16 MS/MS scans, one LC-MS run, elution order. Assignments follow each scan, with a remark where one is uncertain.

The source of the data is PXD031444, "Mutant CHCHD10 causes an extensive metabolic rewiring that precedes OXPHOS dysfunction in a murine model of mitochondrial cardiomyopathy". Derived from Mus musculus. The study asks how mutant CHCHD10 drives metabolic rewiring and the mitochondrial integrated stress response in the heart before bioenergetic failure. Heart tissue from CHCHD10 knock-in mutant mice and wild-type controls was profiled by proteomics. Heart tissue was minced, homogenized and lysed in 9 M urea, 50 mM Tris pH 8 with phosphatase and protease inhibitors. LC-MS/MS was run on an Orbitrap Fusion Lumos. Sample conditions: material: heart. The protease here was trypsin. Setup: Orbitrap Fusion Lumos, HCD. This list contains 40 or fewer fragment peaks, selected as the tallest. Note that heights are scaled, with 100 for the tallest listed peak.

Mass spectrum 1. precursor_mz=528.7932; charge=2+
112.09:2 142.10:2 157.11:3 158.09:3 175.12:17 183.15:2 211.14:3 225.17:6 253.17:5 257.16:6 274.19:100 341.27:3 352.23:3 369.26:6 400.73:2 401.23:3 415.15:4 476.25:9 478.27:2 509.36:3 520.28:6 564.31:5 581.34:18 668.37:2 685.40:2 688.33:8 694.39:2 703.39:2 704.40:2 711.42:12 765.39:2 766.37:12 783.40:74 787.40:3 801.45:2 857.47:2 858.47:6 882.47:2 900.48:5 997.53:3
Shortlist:
1. RLVPDSDVR | high
Matched intensity: 84%
From protein: Hexokinase-1 (Hk1, P17710)
Location: 489-497
Annotated peaks:
* 112.09 = immonium R-17
* 157.11 = y1-18
* 158.09 = y1-17
* 175.12 = y1
* 253.17 = b2-17
* 257.16 = y2-17
* 274.19 = y2
* 341.27 = a3
* 352.23 = b3-17
* 369.26 = b3
* 415.15 = int. PDSD
* 476.25 = y4
* 520.28 = p-17^2
* 564.31 = b5-17
* 581.34 = b5
* 668.37 = b6
* 688.33 = y6
* 765.39 = b7-18
* 766.37 = b7-17
* 783.40 = b7
* 787.40 = y7
* 882.47 = b8
* 900.48 = y8

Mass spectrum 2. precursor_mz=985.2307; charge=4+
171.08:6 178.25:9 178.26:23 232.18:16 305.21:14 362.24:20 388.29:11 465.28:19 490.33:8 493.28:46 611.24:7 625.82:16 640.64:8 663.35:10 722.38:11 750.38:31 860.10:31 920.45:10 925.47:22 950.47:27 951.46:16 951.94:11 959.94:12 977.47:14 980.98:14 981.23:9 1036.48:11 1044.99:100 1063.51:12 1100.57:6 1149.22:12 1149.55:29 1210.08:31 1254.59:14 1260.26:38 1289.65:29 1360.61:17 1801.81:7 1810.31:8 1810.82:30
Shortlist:
1. [+304.2071]-GMP[+15.9949]GSP[+15.9949]GGPGNDGK[+304.2071]P[+15.9949]GPP[+15.9949]GSQGESGRP[+15.9949]GP[+15.9949]PGPSGPR | very low
2. [+304.2071]-GMP[+15.9949]GSP[+15.9949]GGPGNDGK[+304.2071]P[+15.9949]GP[+15.9949]PGSQGESGRP[+15.9949]GPP[+15.9949]GPSGPR | very low
Same sequence; the site is what is uncertain.
Annotated peaks under the best match:
* 171.08 = int. P[+15.9949]G
* 305.21 = cleaved tag
* 362.24 = b1
* 465.28 = a2
* 490.33 = int. GK[+304.2071]
* 493.28 = b2
* 625.82 = y13^2
* 663.35 = b4
* 722.38 = a5
* 750.38 = b5
* 860.10 = y24^3
* 920.45 = b7
* 925.47 = b14^2
* 950.47 = y10
* 977.47 = b8
* 980.98 = p-17^4
* 981.23 = p-17^4 iso1
* 1036.48 = y22-17^2
* 1044.99 = y22^2
* 1063.51 = y31^3
* 1149.22 = y34^3
* 1149.55 = y34^3 iso1
* 1289.65 = y24^2
* 1360.61 = b12

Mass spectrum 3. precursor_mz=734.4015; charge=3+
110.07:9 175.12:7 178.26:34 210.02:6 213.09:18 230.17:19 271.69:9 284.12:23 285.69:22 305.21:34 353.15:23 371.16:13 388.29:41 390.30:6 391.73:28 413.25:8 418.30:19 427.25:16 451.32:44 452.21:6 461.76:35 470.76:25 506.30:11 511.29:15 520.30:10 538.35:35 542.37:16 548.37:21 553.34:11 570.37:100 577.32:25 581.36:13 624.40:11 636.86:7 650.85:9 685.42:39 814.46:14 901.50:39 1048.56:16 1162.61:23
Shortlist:
1. [+304.2071]-KHPDASVNFSEFSK[+304.2071] | low
2. K[+304.2071]HPDASVNFSEFSK[+304.2071] | low
Same sequence; the site is what is uncertain.
Annotated peaks under the best match:
* 110.07 = immonium H
* 213.09 = int. PD
* 284.12 = int. PDA
* 285.69 = b2^2
* 305.21 = cleaved tag
* 371.16 = int. PDAS
* 391.73 = b4^2
* 427.25 = b5^2
* 451.32 = y1
* 461.76 = b6-18^2
* 470.76 = b6^2
* 511.29 = b7-18^2
* 520.30 = b7^2
* 538.35 = y2
* 542.37 = a2
* 553.34 = b2-17
* 570.37 = b2
* 577.32 = b8^2
* 650.85 = b9^2
* 685.42 = y3
* 814.46 = y4
* 901.50 = y5
* 1048.56 = y6
* 1162.61 = y7

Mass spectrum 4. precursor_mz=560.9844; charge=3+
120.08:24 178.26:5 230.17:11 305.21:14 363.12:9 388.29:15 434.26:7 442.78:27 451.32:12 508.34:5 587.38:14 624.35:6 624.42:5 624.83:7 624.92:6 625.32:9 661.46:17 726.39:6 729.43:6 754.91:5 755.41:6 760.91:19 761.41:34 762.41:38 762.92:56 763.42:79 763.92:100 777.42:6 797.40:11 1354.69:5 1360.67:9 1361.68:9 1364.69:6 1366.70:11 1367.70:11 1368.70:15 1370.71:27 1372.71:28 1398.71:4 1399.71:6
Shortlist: not identified

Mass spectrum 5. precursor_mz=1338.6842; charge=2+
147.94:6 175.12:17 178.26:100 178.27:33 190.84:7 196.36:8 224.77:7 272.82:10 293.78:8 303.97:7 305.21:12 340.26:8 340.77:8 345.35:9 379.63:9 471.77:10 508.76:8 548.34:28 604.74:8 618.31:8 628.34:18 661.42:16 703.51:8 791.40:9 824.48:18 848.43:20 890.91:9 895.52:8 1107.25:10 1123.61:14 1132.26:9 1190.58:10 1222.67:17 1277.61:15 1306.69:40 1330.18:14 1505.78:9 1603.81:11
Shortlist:
1. K[+304.2071]DLYANNVLSGGTTM[+15.9949]YPGIADR | fairly high
Matched intensity: 44%
Annotated peaks:
* 175.12 = y1
* 305.21 = cleaved tag
* 548.34 = b2
* 628.34 = y6
* 661.42 = b3
* 791.40 = y7
* 824.48 = b4
* 895.52 = b5
* 1123.61 = b7
* 1190.58 = y12-64
* 1222.67 = b8
* 1277.61 = y13-64
* 1306.69 = p-64^2
* 1330.18 = p-17^2
* 1603.81 = y16-64

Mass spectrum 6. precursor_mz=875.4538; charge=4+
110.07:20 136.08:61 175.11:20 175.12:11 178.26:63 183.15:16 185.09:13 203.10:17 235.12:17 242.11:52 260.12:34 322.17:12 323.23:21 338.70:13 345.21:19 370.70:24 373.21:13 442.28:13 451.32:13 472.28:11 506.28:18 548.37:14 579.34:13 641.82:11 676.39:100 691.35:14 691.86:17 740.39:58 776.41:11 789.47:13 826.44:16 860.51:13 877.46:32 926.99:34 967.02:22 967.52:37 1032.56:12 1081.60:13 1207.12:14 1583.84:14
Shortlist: unknown

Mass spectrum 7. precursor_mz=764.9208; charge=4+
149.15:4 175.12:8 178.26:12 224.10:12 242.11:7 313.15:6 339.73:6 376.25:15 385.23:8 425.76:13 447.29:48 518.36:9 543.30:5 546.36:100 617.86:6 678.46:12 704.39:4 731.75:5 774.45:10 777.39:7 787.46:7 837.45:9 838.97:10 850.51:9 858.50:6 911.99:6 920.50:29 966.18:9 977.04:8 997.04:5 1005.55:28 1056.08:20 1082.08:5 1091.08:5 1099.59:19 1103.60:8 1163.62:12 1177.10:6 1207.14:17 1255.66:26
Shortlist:
1. [+304.2071]-AAVPSGASTGIYEALELRDGDK[+304.2071]AR selected as M+1 | high
Matched intensity: 89%
From protein: Beta-enolase (Eno3, P21550)
Location: 33-56
Annotated peaks:
* 175.12 = y1
* 224.10 = int. PSG-18
* 242.11 = int. PSG
* 313.15 = int. PSGA
* 339.73 = y3^2
* 376.25 = b1
* 425.76 = y5^2
* 447.29 = b2
* 518.36 = a3
* 546.36 = b3
* 617.86 = y8^2
* 678.46 = y3
* 704.39 = y16^3
* 774.45 = y11^2
* 787.46 = b6
* 837.45 = y21^3
* 838.97 = y12^2
* 850.51 = y5
* 858.50 = b7
* 911.99 = y13-17^2
* 920.50 = y13^2
* 977.04 = y14^2
* 997.04 = y15-17^2
* 1005.55 = y15^2
* 1056.08 = y16^2
* 1091.08 = y17-17^2
* 1099.59 = y17^2
* 1103.60 = b10
* 1163.62 = y19^2
* 1207.14 = y20^2
* 1255.66 = y21^2

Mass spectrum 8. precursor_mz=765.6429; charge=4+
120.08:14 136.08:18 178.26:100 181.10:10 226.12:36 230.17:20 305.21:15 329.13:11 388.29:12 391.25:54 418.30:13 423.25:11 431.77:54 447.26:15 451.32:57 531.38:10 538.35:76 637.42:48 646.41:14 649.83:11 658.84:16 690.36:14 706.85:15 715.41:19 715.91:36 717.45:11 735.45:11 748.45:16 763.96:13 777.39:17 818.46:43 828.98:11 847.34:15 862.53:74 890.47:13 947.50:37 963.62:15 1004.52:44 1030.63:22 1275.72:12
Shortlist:
1. [+304.2071]-LLDGDEGPNTGGM[+15.9949]GAYC[+57.0215]PAPQVSK[+304.2071] selected as M+1 | fairly high
Matched intensity: 57%
From protein: Trifunctional purine biosynthetic protein adenosine-3 (Gart, Q64737)
Location: 221-244
Annotated peaks:
* 136.08 = immonium Y
* 226.12 = int. PQ
* 305.21 = cleaved tag
* 329.13 = int. C[+57.0215]PA
* 418.30 = b1
* 423.25 = y5-17^2
* 431.77 = y5^2
* 451.32 = y1
* 531.38 = b2
* 538.35 = y2
* 637.42 = y3
* 646.41 = b3
* 748.45 = y4-17
* 818.46 = b5
* 862.53 = y5
* 947.50 = b6
* 1004.52 = b7
* 1030.63 = y7

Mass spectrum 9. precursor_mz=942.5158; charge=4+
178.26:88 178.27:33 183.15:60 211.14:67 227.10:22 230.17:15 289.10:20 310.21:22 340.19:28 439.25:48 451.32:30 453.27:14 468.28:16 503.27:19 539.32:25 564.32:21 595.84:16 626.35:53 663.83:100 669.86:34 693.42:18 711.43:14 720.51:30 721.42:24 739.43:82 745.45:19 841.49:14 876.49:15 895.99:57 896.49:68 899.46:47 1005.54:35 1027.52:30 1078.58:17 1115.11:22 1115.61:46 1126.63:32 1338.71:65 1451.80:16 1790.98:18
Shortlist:
1. [+304.2071]-YASIC[+57.0215]QQNGIVPIVEPEILPDGD[-18.0106]HDLK[+304.2071]R | very low
2. [+304.2071]-YASIC[+57.0215]QQNGIVPIVEPEILPDGDHD[-18.0106]LK[+304.2071]R | very low
Same sequence; the site is what is uncertain.
Annotated peaks under the best match:
* 310.21 = int. IVP
* 340.19 = int. PEI
* 439.25 = int. PIVE
* 453.27 = int. PEIL
* 468.28 = b1
* 539.32 = b2
* 626.35 = b3
* 669.86 = y9^2
* 711.43 = a4
* 720.51 = y3
* 721.42 = b4-18
* 739.43 = b4
* 895.99 = y13^2
* 896.49 = y13^2 iso1
* 899.46 = b5
* 1027.52 = b6
* 1115.11 = y17^2
* 1115.61 = y17^2 iso1
* 1126.63 = y7
* 1338.71 = y9
* 1451.80 = y10
* 1790.98 = y13

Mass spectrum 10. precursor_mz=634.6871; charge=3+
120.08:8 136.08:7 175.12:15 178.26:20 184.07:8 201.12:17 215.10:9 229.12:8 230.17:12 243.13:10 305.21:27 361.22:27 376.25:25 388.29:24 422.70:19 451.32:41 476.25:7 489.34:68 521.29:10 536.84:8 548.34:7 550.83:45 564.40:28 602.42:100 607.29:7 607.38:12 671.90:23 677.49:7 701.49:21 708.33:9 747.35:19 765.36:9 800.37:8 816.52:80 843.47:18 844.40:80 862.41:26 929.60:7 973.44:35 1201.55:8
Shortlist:
1. [+304.2071]-AILVDLEPGT[-18.0106]MDSVR | low
2. [+304.2071]-AILVDLE[-18.0106]PGTMDSVR | very low
Same sequence; the site is what is uncertain.
Annotated peaks under the best match:
* 175.12 = y1
* 201.12 = int. DL-28
* 215.10 = int. VD
* 229.12 = int. DL
* 243.13 = int. LE
* 305.21 = cleaved tag
* 361.22 = y3
* 376.25 = b1
* 422.70 = y8^2
* 476.25 = y4
* 489.34 = b2
* 602.42 = b3
* 607.29 = y5
* 701.49 = b4
* 747.35 = y7
* 816.52 = b5
* 844.40 = y8
* 929.60 = b6
* 973.44 = y9
* 1201.55 = y11

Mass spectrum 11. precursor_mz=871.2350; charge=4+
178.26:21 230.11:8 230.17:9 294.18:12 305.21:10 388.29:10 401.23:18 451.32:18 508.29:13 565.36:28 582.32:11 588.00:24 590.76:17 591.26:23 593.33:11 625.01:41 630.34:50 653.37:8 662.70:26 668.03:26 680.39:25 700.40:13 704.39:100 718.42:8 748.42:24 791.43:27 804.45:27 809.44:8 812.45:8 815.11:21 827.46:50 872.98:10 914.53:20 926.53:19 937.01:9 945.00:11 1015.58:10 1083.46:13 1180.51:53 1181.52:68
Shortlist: none found

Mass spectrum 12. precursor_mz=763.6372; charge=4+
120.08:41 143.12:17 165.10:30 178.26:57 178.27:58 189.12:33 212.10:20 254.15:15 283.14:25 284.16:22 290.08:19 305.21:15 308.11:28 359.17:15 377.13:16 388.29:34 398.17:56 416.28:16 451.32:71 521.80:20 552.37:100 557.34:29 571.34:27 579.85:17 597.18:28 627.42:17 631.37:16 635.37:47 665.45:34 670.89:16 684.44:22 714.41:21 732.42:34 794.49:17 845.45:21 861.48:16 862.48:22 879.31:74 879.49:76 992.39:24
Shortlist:
1. FC[+57.0215]C[+57.0215]EPAGGLTSLTEPPK[+304.2071]GPGFGVQAGL | low
Annotated peaks:
* 120.08 = immonium F
* 189.12 = y2
* 305.21 = cleaved tag
* 308.11 = b2
* 597.18 = b4
* 845.45 = y9
* 879.31 = b8
* 992.39 = b9

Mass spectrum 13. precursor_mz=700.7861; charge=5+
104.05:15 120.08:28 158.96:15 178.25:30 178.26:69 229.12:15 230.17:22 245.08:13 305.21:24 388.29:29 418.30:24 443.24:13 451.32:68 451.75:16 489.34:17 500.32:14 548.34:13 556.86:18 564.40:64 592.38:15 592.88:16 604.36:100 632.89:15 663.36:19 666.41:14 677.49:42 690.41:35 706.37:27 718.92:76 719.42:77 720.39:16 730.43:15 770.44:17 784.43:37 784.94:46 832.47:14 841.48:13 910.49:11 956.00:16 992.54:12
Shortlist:
1. [+304.2071]-LADIDK[+304.2071]DGMLDDEEFALANHLIK[+304.2071] selected as M+1 | high
Matched intensity: 75%
From protein: EH domain-containing protein 3 (Ehd3, Q9QXY6)
Location: 487-509
Annotated peaks:
* 104.05 = immonium M
* 120.08 = immonium F
* 229.12 = int. DI
* 245.08 = int. DE
* 305.21 = cleaved tag
* 418.30 = b1
* 451.32 = y1
* 489.34 = b2
* 500.32 = y6^2
* 548.34 = int. DK[+304.2071]
* 556.86 = y7^2
* 564.40 = y2
* 592.38 = y8^2
* 592.88 = y8^2 iso1
* 604.36 = b3
* 632.89 = b6^2
* 663.36 = int. DK[+304.2071]D
* 677.49 = y3
* 690.41 = b7^2
* 718.92 = b8^2
* 719.42 = b8^2 iso1
* 720.39 = int. DK[+304.2071]DG
* 730.43 = y10^2
* 784.43 = b9^2
* 784.94 = b9^2 iso1
* 832.47 = b5
* 956.00 = b12^2

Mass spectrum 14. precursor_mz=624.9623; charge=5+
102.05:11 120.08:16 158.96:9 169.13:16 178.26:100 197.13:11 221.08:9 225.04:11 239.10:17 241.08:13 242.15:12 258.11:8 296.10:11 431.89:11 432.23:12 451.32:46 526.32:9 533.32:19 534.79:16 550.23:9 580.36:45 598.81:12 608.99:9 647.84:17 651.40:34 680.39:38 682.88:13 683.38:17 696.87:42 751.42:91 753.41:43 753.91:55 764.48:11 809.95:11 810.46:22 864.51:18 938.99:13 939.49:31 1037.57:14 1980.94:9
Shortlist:
1. [+304.2071]-AWRHPDEPVLLEEPVVLALAEK[+304.2071] selected as M+1 | fairly high
Matched intensity: 46%
From protein: Aldo-keto reductase family 1 member A1 (Akr1a1, Q9JII6)
Location: 219-240
Annotated peaks:
* 102.05 = immonium E
* 431.89 = b8^3
* 432.23 = b8^3 iso1
* 451.32 = y1
* 580.36 = y2
* 598.81 = b7^2
* 651.40 = y3
* 696.87 = b9^2
* 753.41 = b10^2
* 753.91 = b10^2 iso1
* 764.48 = y4
* 809.95 = b11^2
* 810.46 = b11^2 iso1
* 864.51 = y13^2
* 938.99 = b13^2
* 939.49 = b13^2 iso1

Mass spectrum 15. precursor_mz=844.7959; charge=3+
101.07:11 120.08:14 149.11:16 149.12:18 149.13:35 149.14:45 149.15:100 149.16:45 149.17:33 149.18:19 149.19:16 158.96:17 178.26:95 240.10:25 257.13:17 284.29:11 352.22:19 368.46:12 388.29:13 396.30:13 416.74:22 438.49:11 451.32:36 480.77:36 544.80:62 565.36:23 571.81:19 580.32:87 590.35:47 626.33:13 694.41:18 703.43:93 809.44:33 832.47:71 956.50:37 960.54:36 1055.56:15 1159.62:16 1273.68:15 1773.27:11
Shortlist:
1. [+304.2071]-VADIEQQAVFAVFDENK[+304.2071] selected as M+1 | high
Matched intensity: 36%
From protein: Coagulation factor V (F5, O88783)
Location: 537-553
Annotated peaks:
* 101.07 = immonium Q
* 120.08 = immonium F
* 451.32 = y1
* 565.36 = y2
* 590.35 = b3
* 694.41 = y3
* 703.43 = b4
* 809.44 = y4
* 832.47 = b5
* 956.50 = y5
* 960.54 = b6
* 1055.56 = y6
* 1159.62 = b8
* 1273.68 = y8

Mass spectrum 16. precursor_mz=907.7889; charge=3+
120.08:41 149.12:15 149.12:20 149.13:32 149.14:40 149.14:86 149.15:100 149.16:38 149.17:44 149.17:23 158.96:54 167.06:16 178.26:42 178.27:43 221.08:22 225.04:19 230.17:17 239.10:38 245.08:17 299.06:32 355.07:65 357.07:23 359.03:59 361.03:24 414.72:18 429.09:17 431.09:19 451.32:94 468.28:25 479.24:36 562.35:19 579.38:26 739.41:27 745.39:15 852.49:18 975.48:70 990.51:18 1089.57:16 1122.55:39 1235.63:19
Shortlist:
1. [+304.2071]-YYGGTEFIDELEM[+15.9949]LC[+57.0215]QK[+304.2071] selected as M+1 | high
Matched intensity: 28%
From protein: Serine hydroxymethyltransferase, cytosolic (Shmt1, P50431)
Location: 76-92
Annotated peaks:
* 120.08 = immonium F
* 451.32 = y1
* 468.28 = b1
* 562.35 = y2-17
* 579.38 = y2
* 739.41 = y3
* 745.39 = b4
* 852.49 = y4
* 975.48 = b6
* 1122.55 = b7
* 1235.63 = b8